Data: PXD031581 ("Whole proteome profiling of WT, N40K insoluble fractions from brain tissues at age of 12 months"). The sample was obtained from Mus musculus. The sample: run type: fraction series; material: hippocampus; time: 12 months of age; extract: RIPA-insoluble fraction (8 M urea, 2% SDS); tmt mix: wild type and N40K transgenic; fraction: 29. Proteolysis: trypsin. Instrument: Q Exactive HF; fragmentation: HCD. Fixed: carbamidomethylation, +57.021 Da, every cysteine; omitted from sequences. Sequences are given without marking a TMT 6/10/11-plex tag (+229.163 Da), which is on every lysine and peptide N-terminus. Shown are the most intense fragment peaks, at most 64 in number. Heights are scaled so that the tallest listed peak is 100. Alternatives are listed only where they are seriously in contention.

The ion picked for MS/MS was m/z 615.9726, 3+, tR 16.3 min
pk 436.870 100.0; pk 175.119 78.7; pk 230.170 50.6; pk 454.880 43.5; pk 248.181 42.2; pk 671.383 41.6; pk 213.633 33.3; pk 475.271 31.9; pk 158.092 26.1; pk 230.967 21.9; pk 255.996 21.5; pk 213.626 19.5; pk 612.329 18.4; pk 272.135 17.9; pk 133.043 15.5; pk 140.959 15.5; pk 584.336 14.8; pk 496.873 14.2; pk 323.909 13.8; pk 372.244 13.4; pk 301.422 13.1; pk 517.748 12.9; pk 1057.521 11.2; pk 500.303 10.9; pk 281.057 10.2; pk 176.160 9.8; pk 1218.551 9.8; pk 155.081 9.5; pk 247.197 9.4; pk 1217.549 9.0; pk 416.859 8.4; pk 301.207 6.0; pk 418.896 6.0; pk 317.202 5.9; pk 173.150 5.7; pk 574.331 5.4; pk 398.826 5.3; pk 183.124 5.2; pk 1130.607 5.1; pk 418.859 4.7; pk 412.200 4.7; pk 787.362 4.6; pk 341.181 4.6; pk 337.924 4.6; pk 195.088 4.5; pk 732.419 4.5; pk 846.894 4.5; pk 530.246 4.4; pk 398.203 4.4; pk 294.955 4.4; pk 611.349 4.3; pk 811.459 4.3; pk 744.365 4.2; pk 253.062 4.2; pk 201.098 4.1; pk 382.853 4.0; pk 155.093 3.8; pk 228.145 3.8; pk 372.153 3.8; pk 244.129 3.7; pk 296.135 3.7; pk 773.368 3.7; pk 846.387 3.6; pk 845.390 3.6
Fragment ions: 133.043 = imm C(cam); 158.092 = y1-NH3; 175.119 = y1; 230.170 = tag ion; 244.129 = internal GVS; 296.135 = internal TGH; 317.202 = b1; 341.181 = internal PGVS; 398.203 = internal PGVSG; 475.271 = b3; 574.331 = y6; 584.336 = a4; 612.329 = b4; 671.383 = y7; 1057.521 = y10-NH3; 1217.549 = y11-NH3; 1218.551 = y11-NH3 M+1
Interpretation: STGHCSCRPGVSGVR
Confidence: highly likely, 90%
Also possible: nothing close
Modifications: only the fixed ones
Elemental formula: C70[13C]4H125N26[15N]O24S2
Monoisotopic mass: 1844.8937 Da
Precursor error: +1.2 ppm
Matched intensity: 37%
Bond coverage: 6 of 14
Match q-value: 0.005
Observed mass: 1844.896 Da
Stretches of unproven order: T2-G3, C5-R8, G10-V14